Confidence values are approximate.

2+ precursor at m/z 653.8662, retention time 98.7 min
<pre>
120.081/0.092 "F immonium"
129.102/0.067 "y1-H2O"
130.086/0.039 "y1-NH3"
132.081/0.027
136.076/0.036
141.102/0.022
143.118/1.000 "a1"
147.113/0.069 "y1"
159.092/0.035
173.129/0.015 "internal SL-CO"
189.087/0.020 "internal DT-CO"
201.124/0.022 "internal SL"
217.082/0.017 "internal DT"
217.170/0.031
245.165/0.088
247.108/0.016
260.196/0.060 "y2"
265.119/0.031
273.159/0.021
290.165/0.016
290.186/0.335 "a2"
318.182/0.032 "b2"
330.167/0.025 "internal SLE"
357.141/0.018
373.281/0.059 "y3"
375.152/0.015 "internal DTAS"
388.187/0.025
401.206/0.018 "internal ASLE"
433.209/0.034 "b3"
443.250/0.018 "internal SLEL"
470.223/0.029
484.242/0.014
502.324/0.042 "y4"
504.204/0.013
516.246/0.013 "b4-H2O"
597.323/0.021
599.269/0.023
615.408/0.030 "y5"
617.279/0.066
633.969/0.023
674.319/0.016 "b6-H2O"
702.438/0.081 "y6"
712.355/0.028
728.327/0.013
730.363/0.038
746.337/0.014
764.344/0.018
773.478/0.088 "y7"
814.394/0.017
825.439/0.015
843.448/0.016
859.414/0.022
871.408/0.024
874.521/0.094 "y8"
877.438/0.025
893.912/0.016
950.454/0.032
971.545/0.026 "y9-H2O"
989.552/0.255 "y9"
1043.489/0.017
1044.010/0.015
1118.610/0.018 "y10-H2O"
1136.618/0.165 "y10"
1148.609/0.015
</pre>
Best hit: (+57.02)-LFDTASLELLK, leaning

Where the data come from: The sample was obtained from Trichoplusia ni. The proteins underwent trypsin digestion. Fragment spectra were generated by HCD and measured on Orbitrap Exploris 480.